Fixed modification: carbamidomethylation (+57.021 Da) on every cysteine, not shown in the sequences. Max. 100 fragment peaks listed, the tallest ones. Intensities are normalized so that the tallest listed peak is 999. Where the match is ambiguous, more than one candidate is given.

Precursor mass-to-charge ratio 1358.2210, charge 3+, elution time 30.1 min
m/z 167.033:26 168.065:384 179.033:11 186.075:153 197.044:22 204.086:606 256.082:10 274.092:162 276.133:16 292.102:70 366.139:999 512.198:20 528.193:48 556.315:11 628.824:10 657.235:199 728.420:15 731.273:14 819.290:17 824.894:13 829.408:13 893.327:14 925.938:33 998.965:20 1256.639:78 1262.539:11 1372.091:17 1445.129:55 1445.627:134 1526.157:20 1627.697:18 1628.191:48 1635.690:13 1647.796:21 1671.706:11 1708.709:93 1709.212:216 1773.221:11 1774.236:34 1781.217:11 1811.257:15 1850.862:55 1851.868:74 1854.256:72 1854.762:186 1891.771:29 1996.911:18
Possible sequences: no reliable match
Measured neutral mass: 4071.641 Da

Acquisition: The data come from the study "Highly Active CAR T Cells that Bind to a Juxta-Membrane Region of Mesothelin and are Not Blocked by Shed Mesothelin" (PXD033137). The sample analysed here came from Homo sapiens. Sample details: material: ascites; extract: anti-MSLN affinity-purified shed MSLN, trypsin digest; fraction: fraction 4. Digestion of the proteins employed trypsin. Mass spectrometer: Orbitrap Fusion.